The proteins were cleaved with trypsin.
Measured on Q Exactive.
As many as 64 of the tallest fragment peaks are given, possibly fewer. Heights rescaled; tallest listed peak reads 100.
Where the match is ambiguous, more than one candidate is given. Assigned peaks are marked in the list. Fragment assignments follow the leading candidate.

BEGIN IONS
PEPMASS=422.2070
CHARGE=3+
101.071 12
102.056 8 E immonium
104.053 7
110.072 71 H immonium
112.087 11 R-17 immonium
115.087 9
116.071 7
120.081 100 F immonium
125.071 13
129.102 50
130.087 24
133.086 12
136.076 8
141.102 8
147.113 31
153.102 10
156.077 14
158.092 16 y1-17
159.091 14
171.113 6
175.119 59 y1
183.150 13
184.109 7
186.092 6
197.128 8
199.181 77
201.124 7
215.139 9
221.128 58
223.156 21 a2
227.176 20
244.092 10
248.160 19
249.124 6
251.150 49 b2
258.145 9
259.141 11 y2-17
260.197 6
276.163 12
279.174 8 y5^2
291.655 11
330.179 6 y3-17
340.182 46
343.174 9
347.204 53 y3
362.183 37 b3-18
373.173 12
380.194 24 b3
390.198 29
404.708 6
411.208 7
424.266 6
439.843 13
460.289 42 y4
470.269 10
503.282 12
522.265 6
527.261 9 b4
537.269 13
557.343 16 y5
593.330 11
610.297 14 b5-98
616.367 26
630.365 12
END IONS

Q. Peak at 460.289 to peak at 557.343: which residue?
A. Gap: 97.054 | Match: proline (P) | Residue mass: 97.053

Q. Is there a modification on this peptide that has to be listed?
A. Yes - phosphorylation on T5.

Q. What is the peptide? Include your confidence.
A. {"HLEFT[Phospho]PLATR": "99%"}

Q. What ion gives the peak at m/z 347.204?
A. The peak at m/z 347.204 is y3: the last 3 residues (ATR), charge 1+.